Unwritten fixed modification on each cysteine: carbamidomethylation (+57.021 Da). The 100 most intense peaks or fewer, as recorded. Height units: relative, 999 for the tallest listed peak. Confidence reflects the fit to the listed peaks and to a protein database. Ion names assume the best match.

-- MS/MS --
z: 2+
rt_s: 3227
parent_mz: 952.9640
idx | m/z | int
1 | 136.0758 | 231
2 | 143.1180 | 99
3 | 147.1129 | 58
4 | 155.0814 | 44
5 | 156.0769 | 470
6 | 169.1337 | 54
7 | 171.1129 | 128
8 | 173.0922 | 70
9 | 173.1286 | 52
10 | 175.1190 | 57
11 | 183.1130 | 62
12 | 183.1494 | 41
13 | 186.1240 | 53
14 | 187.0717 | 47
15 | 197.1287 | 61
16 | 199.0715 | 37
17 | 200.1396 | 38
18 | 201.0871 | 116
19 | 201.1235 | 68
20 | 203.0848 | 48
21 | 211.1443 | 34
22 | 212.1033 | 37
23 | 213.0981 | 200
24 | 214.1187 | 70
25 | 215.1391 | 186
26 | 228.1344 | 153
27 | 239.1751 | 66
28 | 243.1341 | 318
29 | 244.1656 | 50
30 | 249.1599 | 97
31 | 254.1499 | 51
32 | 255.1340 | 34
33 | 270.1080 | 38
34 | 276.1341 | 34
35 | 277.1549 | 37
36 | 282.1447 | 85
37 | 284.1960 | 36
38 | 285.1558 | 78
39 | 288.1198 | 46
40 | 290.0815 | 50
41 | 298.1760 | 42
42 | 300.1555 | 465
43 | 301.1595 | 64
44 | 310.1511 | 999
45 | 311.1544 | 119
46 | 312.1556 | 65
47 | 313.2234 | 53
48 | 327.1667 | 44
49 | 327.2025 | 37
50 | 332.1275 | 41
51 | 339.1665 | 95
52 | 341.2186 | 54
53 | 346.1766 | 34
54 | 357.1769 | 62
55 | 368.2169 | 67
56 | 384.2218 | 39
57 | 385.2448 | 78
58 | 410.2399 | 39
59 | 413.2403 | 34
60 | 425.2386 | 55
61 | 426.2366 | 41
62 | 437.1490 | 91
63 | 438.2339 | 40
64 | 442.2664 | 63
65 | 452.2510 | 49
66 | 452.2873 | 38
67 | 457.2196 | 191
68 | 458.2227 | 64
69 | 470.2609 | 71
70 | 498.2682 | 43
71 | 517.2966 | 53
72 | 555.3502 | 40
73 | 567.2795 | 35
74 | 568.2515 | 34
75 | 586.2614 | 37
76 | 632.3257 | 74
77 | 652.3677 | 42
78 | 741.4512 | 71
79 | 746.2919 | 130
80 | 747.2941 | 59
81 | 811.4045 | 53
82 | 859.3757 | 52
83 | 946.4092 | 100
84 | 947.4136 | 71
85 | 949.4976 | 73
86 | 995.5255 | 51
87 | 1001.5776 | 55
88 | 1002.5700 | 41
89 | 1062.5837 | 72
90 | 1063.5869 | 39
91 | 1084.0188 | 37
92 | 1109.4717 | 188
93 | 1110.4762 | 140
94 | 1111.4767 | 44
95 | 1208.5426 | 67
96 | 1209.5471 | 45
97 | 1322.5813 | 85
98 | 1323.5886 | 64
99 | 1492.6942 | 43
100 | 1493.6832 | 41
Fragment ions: Y immonium 136.0758, int(GL-CO) 143.1180, int(PG) 155.0814, y1+ 156.0769, int(GL) 171.1129, int(SI-CO) 173.1286, int(SI-H2O) 183.1130, int(NV-CO) 186.1240, int(EG) 187.0717, int(LN-CO) 200.1396, int(SI) 201.1235, y2+ 213.0981, int(NV) 214.1187, a2+ 215.1391, int(LN) 228.1344, b2+ 243.1341, b3-H2O+ 282.1447, int(LGL) 284.1960, int(GLN) 285.1558, int(CE) 290.0815, b3+ 300.1555, b3+ 13C 301.1595, y3+ 310.1511, y3+ 13C 311.1544, int(LNV) 327.2025, int(GLGL) 341.2186, int(EGLG) 357.1769, int(GLNV) 384.2218, a4+ 385.2448, b4+ 413.2403, int(CEF) 437.1490, a5+ 442.2664, b5-H2O+ 452.2510, y4+ 457.2196, y4+ 13C 458.2227, b5+ 470.2609, y5-H2O+ 568.2515, y5+ 586.2614, y6+ 746.2919, y6+ 13C 747.2941, y7+ 859.3757, y8+ 946.4092, y8+ 13C 947.4136, y9+ 1109.4717, y9+ 13C 1110.4762, y9+ 13C2 1111.4767, y10+ 1208.5426, y10+ 13C 1209.5471, y11+ 1322.5813, y11+ 13C 1323.5886, y13+ 1492.6942
Suggested sequence: LEGLGLNVYSICEFPGH
Probability: 0.99
Modifications: only the fixed ones | Chemical formula: C86H129N21O26S | Error: -0.2 ppm | Cleavages seen: 15 of 16 | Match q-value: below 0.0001 | Taxon: Aliivibrio salmonicida | Order not shown by the fragments: L1-E2

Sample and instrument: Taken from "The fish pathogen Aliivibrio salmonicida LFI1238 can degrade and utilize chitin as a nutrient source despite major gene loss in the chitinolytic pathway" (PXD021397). The sample comes from Aliivibrio salmonicida LFI1238. Conditions of this sample: strain: LFI1238; medium: minimal medium with 1% beta-chitin as sole carbon source; time: mid-exponential phase. For digestion, trypsin was used. Precursors were fragmented using HCD; instrument: Q Exactive.